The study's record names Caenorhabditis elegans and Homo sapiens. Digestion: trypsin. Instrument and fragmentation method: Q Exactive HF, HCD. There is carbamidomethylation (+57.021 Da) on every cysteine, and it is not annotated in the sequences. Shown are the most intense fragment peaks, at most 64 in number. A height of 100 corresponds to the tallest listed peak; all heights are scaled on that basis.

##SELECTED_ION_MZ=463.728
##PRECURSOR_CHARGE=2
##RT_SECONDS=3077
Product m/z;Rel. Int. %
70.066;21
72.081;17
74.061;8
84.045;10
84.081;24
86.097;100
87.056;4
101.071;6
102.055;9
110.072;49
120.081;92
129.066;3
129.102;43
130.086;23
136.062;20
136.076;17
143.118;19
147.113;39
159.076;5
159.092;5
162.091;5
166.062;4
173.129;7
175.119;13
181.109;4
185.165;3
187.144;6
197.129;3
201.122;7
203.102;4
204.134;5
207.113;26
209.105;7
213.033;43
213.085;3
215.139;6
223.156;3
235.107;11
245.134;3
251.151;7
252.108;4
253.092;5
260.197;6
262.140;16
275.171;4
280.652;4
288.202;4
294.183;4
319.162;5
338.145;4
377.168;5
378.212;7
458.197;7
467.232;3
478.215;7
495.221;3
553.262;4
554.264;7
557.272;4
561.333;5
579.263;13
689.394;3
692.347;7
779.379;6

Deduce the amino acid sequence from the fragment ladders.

With m/z 463.728 and charge 2+, the precursor has a neutral mass of 925.441 Da.

The y ladder begins at 19.018 (water plus a proton) and is read from the C-terminus:
y1 147.113: +128.095 = K
y2 262.140: +115.027 = D
y3 377.168: +115.028 = D
y4 478.215: +101.047 = T
y5 579.263: +101.048 = T
y6 692.347: +113.084 = L/I
y7 779.379: +87.032 = S
MH+ exceeds the last y ion by 147.07, corresponding to F

The matched peptide reads FSITTDDK and has a calculated mass of 925.439 Da. The steps do not tell L from I, so the letters chosen there are not shown by the ladders.

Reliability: 99%
Interpreted peaks:
imm(L/I) 86.097
imm(F) 120.081
y1-H2O 129.102
y1 147.113
a2 207.113
imm(K-NH3) 84.081
y1-NH3 130.086
y2 262.140
y5 579.263
b2 235.107
imm(T) 74.061
int(SI-CO) 173.129
int(SI) 201.122
y4 478.215
y6 692.347
y7 779.379
int(IT) 215.139
int(IT-CO) 187.144
y3 377.168
int(TT) 203.102
int(IT-H2O) 197.129